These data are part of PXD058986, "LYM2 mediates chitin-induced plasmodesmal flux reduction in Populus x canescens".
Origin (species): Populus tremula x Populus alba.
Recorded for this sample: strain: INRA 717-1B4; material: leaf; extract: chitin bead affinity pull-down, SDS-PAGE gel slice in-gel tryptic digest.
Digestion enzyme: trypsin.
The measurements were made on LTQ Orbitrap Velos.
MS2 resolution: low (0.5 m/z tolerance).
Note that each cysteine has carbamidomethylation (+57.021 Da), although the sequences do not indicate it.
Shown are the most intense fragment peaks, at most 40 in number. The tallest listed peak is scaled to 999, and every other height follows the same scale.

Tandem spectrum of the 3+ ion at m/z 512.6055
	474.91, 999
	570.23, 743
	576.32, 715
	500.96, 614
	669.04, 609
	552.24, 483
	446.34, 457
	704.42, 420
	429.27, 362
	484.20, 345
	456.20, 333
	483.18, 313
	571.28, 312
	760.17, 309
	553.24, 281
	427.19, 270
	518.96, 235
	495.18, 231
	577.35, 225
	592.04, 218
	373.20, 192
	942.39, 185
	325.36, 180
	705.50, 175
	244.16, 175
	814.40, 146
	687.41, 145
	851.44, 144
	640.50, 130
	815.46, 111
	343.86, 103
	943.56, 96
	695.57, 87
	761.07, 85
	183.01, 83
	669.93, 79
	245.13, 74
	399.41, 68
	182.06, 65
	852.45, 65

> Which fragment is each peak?
182.06: b(2)-H2O, 183.01: b(2)-NH3, 244.16: y(2), 427.19: y(11)^3+, 429.27: y(4), 446.34: y(12)^3+, 474.91: y(8)^2+, 483.18: b(5)-H2O, 484.20: b(5)-NH3, 570.23: b(6)-H2O, 571.28: b(6)-H2O M+1, 576.32: y(5), 577.35: y(5) M+1, 592.04: y(10)^2+, 640.50: y(11)^2+, 669.04: y(12)^2+, 687.41: y(6)-NH3, 695.57: b(13)^2+ or y(13)-H2O^2+, 704.42: y(6), 705.50: y(6) M+1, 814.40: b(8)-H2O, 851.44: y(7), 852.45: y(7) M+1, 942.39: b(9)-H2O, 943.56: b(9)-H2O M+1

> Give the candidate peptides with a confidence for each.
QAGPFSPFQFGKPK
Estimated confidence: 99%

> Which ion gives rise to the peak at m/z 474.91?
m/z 474.91 is labelled y(8)^2+, which refers to the last 8 residues (PFQFGKPK), charge 2+.

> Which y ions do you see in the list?
y2, y4, y5, y6, y7, y8, y10, y11 and y12.

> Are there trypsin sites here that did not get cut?
There are none.

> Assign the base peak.
m/z 474.91 is labelled y(8)^2+, which refers to the last 8 residues (PFQFGKPK), charge 2+.